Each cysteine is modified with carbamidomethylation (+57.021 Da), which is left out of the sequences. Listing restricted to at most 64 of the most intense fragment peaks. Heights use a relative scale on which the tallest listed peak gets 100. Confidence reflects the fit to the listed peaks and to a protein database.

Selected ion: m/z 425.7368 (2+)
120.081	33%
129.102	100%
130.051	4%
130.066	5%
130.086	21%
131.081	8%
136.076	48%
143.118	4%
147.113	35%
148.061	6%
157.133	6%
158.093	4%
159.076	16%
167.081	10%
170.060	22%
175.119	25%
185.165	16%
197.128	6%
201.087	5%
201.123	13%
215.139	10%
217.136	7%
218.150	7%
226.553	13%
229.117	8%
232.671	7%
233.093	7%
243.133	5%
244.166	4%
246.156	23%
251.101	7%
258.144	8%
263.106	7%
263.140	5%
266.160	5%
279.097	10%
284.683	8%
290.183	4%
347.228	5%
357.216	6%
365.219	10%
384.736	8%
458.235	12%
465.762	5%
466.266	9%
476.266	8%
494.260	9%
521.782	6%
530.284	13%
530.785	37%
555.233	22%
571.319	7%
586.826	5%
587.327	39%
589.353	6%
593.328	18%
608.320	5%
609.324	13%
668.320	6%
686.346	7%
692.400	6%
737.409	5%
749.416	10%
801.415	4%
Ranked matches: {"TGVVEFAK": "confident"}
Mass error: -0.7 ppm | Share of listed intensity explained: 38% | Taxon: Fervidobacterium pennivorans | Observed mass: 849.459 Da
Peak labels: 147.113: y1, 218.150: y2, 365.219: y3, 494.260: y4, 593.328: y5, 692.400: y6, 749.416: y7, 159.076: b2, 258.144: b3, 357.216: b4, 129.102: y1-H2O, 130.086: y1-NH3, 201.123: y2-NH3, 686.346: b7-H2O, 131.081: a2, 120.081: imm(F)

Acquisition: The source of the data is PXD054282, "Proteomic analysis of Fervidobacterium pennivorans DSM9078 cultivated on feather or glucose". The sample was sourced from Fervidobacterium pennivorans DSM 9078. Recorded for this sample: strain: DSM 9078; genome: CP003260. The peptides result from digestion with trypsin. Acquisition instrument: Orbitrap Exploris 480.